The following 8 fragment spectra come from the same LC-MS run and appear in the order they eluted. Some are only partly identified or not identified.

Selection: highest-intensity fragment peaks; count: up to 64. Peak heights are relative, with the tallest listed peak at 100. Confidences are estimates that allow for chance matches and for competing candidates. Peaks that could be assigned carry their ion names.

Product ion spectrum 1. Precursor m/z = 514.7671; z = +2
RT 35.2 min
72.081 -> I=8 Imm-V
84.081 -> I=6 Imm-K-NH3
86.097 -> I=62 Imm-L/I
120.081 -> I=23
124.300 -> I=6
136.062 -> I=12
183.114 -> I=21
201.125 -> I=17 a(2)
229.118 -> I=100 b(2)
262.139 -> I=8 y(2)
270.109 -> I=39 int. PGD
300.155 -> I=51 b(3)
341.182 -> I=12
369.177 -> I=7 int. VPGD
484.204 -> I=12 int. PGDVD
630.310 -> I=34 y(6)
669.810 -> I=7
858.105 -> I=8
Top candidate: LDAVPGDVDK
Assignment confidence: 0.90
Also possible: none
Calculated mass: 1027.5186 Da
Explained intensity: 79%
Residues whose order the peaks leave open: L1-D2, P5-V8, D9-K10

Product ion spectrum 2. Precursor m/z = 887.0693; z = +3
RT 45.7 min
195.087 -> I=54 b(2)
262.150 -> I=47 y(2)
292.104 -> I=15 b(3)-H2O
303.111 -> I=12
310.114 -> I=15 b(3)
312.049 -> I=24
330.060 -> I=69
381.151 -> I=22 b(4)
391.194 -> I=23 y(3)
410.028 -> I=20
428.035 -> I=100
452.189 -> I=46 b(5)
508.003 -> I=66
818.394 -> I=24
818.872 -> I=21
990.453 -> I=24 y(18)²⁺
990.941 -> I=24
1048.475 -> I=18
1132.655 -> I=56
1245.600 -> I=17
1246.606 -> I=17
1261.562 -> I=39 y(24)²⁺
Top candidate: HGDAALDAASDSVRPLTVC[Carbamidomethyl]GC[Carbamidomethyl]DESR
Assignment confidence: 0.90
Also possible: none
Calculated mass: 2658.1762 Da
Explained intensity: 38%
Residues whose order the peaks leave open: L6-D7, A8-D22, S24-R25

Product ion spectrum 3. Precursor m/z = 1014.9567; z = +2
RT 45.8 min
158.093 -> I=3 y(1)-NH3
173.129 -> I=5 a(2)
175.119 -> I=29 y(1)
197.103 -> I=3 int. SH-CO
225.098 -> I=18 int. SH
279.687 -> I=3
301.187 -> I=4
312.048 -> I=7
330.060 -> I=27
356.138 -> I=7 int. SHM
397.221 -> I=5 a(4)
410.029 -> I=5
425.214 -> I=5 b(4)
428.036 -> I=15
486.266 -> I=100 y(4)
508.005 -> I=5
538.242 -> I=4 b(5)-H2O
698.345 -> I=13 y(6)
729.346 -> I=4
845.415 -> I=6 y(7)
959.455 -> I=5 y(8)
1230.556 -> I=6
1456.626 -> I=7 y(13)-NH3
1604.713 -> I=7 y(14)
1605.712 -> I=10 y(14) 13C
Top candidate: TVSHMQDEAANFPDPVDR
Assignment confidence: 0.90
Also possible: none
Calculated mass: 2027.9007 Da
Explained intensity: 75%
Residues whose order the peaks leave open: T1-H4, M5-A10, P13-D14, P15-D17

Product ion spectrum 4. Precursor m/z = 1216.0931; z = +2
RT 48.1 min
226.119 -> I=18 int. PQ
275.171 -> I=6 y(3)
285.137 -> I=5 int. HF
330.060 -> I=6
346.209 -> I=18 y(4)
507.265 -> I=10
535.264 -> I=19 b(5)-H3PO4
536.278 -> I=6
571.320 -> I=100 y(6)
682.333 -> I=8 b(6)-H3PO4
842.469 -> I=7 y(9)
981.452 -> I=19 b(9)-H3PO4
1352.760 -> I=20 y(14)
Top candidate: S[Phospho]QTVHFQGNPVSVQGTIPQAGAK
Assignment confidence: 0.55
Also possible: SQT[Phospho]VHFQGNPVSVQGTIPQAGAK (prob. 0.35)
These differ only in where the modification sits.

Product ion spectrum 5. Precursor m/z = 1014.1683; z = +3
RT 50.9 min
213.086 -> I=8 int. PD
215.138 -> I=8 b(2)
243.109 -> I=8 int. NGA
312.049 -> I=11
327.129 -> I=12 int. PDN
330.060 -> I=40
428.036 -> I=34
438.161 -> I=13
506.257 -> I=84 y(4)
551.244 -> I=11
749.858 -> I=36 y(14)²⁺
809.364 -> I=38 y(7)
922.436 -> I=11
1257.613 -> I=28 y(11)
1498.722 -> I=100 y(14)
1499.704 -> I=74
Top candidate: ITPDNGALTFAGEAALPGSPTHISTDHHGR
Assignment confidence: 0.60
Also possible: none

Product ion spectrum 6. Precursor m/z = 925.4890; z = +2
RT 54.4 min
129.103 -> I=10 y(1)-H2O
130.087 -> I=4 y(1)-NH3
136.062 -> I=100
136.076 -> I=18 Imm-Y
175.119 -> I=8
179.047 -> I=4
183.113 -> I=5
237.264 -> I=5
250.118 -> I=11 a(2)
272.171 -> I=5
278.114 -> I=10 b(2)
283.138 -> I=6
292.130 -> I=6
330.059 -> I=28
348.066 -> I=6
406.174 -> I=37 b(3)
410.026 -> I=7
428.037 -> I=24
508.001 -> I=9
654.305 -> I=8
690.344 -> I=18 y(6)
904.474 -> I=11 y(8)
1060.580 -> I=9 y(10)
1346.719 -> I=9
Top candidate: NYQVSVVGVTISAEQQK
Assignment confidence: 0.90
Also possible: none
Calculated mass: 1848.9581 Da
Explained intensity: 36%
Residues whose order the peaks leave open: N1-Y2, V4-V7, G8-V9, T10-I11, S12-K17

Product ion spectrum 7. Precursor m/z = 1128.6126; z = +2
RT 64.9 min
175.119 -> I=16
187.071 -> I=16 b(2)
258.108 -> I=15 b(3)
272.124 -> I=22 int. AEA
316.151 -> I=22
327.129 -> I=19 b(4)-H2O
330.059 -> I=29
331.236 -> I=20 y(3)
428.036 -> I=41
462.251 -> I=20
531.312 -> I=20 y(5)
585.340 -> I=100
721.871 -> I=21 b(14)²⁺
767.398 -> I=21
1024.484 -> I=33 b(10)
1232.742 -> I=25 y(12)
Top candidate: DAASFAPLHNPAHLIGIAEALK
Assignment confidence: 0.90
Also possible: none
Calculated mass: 2255.2063 Da
Explained intensity: 43%
Residues whose order the peaks leave open: D1-A2, S4-N10, P11-L14, I15-I17, A18-E19, A20-K22

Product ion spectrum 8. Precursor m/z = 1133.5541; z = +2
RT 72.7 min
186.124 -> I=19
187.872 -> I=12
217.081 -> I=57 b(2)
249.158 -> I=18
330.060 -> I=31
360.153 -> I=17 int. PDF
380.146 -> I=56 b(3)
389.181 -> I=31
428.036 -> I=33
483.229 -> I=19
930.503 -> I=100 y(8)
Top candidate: SEYLGDPDFVNVPWQALTSK
Assignment confidence: 0.60
Also possible: none

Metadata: Source species: Klebsiella pneumoniae. Sample details: extract: phosphopeptide enrichment. Peptides were produced with trypsin as the protease. Analysis was carried out on TripleTOF 5600.